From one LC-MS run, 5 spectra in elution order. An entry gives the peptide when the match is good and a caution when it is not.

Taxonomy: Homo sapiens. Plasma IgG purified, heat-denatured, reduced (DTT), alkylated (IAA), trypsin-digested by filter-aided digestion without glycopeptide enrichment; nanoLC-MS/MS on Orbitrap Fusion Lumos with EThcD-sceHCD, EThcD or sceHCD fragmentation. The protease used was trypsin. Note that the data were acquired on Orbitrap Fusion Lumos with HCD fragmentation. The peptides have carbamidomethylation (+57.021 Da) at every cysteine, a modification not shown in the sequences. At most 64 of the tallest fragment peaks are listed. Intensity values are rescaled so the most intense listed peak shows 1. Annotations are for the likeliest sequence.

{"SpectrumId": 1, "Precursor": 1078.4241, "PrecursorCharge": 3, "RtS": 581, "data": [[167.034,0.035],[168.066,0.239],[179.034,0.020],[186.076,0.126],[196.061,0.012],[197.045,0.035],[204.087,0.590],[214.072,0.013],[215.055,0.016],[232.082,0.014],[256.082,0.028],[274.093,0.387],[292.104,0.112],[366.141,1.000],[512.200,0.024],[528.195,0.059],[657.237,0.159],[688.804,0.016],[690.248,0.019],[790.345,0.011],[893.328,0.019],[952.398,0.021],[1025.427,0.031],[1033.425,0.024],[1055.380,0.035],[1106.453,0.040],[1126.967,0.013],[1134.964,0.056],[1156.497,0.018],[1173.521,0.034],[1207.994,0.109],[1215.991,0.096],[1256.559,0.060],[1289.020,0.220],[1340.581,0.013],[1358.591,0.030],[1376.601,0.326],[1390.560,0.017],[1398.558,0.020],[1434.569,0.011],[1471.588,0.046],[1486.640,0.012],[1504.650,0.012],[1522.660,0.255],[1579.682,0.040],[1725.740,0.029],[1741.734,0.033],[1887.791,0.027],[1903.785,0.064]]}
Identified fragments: no assignments
Peptide candidates: no reliable match
Neutral mass: 3232.250 Da

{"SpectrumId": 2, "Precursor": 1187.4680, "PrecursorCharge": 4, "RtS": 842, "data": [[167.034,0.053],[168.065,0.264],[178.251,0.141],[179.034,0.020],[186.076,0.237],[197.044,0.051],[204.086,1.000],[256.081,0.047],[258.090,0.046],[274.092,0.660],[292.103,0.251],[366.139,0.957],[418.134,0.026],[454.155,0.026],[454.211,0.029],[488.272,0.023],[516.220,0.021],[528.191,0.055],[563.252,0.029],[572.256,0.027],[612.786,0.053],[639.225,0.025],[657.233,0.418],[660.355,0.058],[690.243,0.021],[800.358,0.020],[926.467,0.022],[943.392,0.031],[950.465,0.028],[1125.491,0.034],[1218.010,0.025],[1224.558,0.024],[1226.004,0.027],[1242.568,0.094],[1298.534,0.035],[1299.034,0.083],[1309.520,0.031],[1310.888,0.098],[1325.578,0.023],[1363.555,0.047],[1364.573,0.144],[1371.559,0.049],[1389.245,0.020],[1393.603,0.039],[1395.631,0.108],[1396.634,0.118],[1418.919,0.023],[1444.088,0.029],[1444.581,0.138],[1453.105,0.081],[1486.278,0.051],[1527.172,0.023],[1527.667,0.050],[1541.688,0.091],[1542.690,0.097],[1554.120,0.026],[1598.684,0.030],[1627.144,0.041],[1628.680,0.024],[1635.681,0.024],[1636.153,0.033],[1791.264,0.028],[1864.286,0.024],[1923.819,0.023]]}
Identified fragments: {"168.07": "HexNAc-2H2O", "186.08": "HexNAc-H2O", "204.09": "HexNAc", "366.14": "HexHexNAc", "528.19": "Hex2HexNAc", "612.79": "y10-H2O++", "943.39": "b8", "1218.01": "Y4++", "1224.56": "y10-H2O", "1242.57": "y10", "1299.03": "Y5++", "1395.63": "y12-NH3", "1396.63": "y12-NH3 isotope", "1541.69": "y13", "1542.69": "y13 isotope"}
Peptide candidates:
- YEAVSFMDVNSTWR carrying about 3042 Da of N-glycan of unsettled composition (strong, 90%)
Neutral mass: 4745.843 Da

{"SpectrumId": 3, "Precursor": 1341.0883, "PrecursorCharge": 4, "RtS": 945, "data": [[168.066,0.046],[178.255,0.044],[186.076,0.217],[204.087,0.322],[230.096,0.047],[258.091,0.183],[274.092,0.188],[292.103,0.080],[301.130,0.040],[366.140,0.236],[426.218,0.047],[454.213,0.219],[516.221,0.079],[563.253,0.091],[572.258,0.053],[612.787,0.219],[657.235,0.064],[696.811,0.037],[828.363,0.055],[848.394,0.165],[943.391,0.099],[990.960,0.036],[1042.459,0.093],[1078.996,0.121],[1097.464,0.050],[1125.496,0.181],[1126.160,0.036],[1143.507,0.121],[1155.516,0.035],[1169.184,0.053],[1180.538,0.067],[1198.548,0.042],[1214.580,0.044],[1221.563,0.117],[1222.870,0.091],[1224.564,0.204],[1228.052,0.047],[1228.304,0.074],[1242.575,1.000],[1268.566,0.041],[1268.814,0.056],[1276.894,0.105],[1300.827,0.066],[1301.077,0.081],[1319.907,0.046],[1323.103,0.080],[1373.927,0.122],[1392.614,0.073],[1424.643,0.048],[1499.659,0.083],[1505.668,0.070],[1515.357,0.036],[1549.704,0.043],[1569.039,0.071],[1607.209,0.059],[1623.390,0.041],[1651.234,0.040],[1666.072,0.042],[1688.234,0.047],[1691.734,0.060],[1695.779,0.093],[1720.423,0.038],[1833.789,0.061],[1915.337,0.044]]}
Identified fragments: no assignments
Peptide candidates: none found
Neutral mass: 5360.324 Da

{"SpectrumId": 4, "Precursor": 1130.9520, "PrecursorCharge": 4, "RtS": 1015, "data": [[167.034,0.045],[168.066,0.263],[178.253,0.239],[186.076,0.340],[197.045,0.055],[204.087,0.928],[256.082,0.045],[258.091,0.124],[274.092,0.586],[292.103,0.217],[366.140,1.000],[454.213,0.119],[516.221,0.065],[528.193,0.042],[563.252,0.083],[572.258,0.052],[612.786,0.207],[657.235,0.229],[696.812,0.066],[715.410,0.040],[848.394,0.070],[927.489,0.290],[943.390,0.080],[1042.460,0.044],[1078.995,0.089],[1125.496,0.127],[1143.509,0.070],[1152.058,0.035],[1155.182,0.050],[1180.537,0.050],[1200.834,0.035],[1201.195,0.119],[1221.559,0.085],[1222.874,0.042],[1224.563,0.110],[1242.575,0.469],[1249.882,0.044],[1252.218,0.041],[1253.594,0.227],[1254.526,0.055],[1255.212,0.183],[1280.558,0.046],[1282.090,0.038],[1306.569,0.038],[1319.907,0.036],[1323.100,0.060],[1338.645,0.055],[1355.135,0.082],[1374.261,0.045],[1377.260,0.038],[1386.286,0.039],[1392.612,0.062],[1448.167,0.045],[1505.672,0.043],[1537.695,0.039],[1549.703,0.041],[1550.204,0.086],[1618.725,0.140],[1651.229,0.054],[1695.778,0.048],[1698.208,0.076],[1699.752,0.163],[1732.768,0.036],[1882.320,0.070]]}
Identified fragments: no assignments
Peptide candidates: no reliable match
Neutral mass: 4519.779 Da

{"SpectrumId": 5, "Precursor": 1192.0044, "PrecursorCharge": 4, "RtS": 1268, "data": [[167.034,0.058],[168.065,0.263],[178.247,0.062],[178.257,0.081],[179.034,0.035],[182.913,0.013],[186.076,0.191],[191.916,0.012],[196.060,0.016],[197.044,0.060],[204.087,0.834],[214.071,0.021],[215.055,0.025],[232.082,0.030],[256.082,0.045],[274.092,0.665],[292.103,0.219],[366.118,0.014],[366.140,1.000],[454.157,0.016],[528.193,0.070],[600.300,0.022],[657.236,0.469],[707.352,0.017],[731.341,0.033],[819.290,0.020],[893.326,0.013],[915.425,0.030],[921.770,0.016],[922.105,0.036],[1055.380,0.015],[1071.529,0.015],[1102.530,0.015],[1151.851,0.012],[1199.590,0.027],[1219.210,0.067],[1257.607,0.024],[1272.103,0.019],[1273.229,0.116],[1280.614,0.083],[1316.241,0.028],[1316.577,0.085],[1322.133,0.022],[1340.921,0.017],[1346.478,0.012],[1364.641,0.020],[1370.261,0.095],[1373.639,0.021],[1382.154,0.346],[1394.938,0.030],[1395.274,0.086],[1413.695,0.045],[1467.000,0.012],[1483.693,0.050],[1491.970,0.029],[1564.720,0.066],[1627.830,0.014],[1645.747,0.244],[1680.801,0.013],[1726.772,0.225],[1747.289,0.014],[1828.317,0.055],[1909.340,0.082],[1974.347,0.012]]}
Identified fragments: no assignments
Peptide candidates: unknown
Neutral mass: 4763.988 Da